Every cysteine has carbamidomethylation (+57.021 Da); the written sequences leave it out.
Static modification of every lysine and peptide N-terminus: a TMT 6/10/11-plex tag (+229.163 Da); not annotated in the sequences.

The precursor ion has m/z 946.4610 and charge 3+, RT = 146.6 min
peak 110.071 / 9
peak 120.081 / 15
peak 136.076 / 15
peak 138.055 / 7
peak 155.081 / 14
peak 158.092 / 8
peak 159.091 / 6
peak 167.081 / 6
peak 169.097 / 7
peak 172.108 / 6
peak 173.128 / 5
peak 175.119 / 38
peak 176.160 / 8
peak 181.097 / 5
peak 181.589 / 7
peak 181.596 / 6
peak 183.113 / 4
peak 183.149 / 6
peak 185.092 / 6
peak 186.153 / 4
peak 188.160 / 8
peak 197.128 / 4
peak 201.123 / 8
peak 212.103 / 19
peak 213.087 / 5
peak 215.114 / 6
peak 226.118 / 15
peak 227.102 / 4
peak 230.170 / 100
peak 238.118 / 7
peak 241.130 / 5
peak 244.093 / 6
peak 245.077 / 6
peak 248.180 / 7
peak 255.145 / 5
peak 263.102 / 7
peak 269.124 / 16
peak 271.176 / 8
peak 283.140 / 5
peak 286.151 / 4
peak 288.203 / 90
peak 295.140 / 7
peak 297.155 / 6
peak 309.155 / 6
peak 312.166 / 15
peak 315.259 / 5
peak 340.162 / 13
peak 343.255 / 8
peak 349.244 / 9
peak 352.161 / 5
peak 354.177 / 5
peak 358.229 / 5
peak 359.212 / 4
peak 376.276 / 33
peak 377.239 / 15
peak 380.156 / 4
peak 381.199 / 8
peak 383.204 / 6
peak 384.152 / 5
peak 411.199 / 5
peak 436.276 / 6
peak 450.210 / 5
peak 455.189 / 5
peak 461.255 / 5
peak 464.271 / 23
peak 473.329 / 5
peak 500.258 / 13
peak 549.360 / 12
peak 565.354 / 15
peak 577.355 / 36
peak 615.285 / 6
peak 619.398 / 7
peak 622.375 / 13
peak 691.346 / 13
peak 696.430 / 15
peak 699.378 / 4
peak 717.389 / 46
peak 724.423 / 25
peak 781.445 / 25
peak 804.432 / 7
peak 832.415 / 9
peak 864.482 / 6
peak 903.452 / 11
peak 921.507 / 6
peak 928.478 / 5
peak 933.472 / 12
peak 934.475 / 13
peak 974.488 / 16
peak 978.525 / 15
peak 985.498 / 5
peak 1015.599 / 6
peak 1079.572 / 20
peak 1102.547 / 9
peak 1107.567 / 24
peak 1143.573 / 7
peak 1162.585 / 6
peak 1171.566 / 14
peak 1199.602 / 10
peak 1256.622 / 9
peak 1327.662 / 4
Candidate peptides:
#1 FSLFGM[Oxidation]GGEPGGGAAGPGAAADGGTVDLR (confidence 99%)
Modified residues: oxidation on M6
Elemental formula: C119[13C]4H190N33[15N]O41S
Calculated monoisotopic mass: 2836.3653 Da
Error: -1.5 ppm
Matched intensity: 60%
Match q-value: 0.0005
Source protein: Golgi-resident adenosine 3',5'-bisphosphate 3'-phosphatase (BPNT2, F1RT67)
Location: 36-64
Stretches of unproven order: G8-E9, P10-A14, G18-A19, G23-D27
Peak assignments:
ion	m/z
y1	175.119
y2	288.203
y7	717.389
y8	832.415
y9	903.452
y10	974.488
y12	1102.547
y13	1199.602
y14	1256.622
y15	1327.662
b1	377.239
b2	464.271
b3	577.355
b4	724.423
b5	781.445
b6	928.478
b7	985.498
b9	1171.566
y1-NH3	158.092
y2-NH3	271.176
y7-H2O	699.378
b6-CH4SO	864.482
b7-CH4SO	921.507
b8-CH4SO	978.525
b9-CH4SO	1107.567
a1	349.244
a2	436.276
a3	549.360
a4	696.430
a9	1143.573
internal PGG	212.103
internal AGP	226.118
internal GGE	244.093
internal PGGG	269.124
internal AGPG	283.140
internal AAGP	297.155
internal PGGGA	340.162
internal PGGGAA	411.199
immonium F	120.081
tag ion	230.170
Probably mixed in: ETSSGIEVEASDLSLSLTGDDGGPNR [z=3] - y5 500.258, y6 615.285, b5 691.346, b6 804.432, b7 933.472

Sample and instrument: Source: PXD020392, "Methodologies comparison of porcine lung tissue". The analysed material came from Sus scrofa domesticus. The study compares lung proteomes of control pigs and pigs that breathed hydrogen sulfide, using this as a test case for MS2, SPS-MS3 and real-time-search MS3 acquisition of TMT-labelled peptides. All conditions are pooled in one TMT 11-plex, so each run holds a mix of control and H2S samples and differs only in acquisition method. Recorded for this sample: material: lung tissue; tmt mix: control and hydrogen sulfide inhalation lung samples; fraction: fraction 4. Proteolytic enzyme: trypsin. The spectra come from Orbitrap Fusion Lumos, and fragmentation was by HCD.